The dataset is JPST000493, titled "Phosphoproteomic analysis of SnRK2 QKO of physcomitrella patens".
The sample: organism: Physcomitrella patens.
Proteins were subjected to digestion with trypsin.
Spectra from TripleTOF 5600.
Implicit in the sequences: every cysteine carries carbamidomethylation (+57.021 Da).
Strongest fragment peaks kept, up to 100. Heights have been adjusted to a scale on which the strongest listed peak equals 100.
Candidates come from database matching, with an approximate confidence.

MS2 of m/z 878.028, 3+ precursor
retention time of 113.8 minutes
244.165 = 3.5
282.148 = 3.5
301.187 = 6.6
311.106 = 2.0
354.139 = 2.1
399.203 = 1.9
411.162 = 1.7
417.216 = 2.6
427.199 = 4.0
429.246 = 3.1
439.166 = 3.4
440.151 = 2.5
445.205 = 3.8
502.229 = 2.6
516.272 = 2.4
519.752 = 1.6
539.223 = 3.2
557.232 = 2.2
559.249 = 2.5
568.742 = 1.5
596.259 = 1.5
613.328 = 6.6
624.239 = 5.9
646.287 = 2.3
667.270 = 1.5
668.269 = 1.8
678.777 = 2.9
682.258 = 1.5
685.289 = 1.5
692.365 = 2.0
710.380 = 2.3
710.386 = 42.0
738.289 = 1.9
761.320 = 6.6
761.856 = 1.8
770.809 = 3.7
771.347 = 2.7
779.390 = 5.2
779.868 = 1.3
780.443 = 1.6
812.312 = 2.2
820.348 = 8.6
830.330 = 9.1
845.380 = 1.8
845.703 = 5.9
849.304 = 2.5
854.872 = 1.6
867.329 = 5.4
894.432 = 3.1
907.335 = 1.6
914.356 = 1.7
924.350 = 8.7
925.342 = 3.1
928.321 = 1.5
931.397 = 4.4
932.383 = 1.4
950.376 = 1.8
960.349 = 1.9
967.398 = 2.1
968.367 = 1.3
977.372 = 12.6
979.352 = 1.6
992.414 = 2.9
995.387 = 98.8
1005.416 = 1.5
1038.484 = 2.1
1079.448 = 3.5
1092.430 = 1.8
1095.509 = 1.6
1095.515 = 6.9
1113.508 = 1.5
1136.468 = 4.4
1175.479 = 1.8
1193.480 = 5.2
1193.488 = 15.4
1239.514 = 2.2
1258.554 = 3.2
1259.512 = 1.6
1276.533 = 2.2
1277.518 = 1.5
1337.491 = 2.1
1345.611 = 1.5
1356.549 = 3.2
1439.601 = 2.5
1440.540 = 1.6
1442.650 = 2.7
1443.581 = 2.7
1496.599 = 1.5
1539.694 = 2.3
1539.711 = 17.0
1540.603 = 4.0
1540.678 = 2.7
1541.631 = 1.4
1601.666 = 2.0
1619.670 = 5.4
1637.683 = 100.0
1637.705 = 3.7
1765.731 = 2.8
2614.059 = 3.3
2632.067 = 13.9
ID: M[Oxidation]YQGGAGGEGAPPSYGGSDS[Phospho]PPSGAGPK
Reliability: 0.95
Modified residues: oxidation on M1 and phosphorylation on S20 | Molecular formula: C107H159N30O44PS | Calculated monoisotopic mass: 2631.0585 Da | Share of listed intensity explained: 75% | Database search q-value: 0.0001 | Order taken from the database: M1-Y2, G4-A6, D19-S20, G24-A25, P27-K28
Peak annotations:
244.165 → y2+
301.187 → y3+
311.106 → b2+
411.162 → a3+
429.246 → y5+
439.166 → b3+
445.205 → int(PPSY)
502.229 → int(PPSYG)
516.272 → y6+
519.752 → y12-H3PO4++
559.249 → int(PPSYGG)
568.742 → y12++
613.328 → y7+
624.239 → b6+
678.777 → y14++
692.365 → y8-H2O+
710.386 → y8+
738.289 → b8+
770.809 → y16++
779.390 → y9-H3PO4+
845.380 → precursor-H3PO4+++
849.304 → b9-H2O+
854.872 → y18++
867.329 → b9+
894.432 → y10-H3PO4+
907.335 → b10-NH3+
924.350 → b10+
967.398 → y21-H2O++
977.372 → b11-H2O+
992.414 → y10+
995.387 → b11+
1038.484 → y12-H3PO4+
1079.448 → y11+
1092.430 → b12+
1095.509 → y13-H3PO4+
1136.468 → y12+
1175.479 → y13-H2O+
1193.480 → y13+
1258.554 → y14-H3PO4+
1259.512 → b14-NH3+
1276.533 → b14+
1345.611 → y15-H3PO4+
1356.549 → y14+
1439.601 → b15+
1442.650 → y16-H3PO4+
1443.581 → y15+
1496.599 → b16+
1539.711 → y17-H3PO4+
1540.603 → y16+
1619.670 → y17-H2O+
1637.683 → y17+
1765.731 → y19+
2632.067 → precursor+